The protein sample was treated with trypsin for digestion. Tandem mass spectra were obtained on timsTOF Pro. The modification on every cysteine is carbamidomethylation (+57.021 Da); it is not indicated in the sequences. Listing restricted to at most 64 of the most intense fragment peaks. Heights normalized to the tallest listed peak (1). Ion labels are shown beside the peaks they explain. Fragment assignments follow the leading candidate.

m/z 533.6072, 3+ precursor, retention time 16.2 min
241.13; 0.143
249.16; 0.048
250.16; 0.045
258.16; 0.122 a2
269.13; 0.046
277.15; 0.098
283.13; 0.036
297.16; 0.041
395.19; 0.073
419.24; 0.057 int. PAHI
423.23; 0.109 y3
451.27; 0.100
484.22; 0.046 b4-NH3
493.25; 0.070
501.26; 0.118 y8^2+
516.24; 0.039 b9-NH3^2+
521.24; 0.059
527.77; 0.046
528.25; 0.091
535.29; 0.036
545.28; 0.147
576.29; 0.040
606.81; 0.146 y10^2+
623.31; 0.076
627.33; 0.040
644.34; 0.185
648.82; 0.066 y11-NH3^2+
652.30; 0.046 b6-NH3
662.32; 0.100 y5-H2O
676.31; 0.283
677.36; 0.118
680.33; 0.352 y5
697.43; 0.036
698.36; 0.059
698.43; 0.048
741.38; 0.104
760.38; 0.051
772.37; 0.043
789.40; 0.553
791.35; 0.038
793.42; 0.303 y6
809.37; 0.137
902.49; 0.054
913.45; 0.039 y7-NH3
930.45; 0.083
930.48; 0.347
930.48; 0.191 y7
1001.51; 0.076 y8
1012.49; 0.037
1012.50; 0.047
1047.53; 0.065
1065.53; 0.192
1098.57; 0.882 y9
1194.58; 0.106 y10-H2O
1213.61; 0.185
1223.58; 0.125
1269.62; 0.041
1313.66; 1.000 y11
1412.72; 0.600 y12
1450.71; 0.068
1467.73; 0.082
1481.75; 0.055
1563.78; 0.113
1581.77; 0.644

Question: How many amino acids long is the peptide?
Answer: It has 13 residues.

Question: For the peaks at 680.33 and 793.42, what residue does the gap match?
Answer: Gap of 113.09 observed, consistent with residue mass 113.08 for leucine or isoleucine (L/I).

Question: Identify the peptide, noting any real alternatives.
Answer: WVTNPAHIEQTFR
How sure: 99%
Other candidates: none

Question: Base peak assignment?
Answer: The ion observed at m/z 1313.66 is y11. It represents the last 11 residues (TNPAHIEQTFR), charge 1+.

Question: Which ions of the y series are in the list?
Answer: y3, y5, y6, y7, y8, y9, y10, y11 and y12.

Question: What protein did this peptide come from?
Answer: Vitamin B12-dependent ribonucleotide reductase (Amuc_1970, B2UNR7), residues 398 to 410.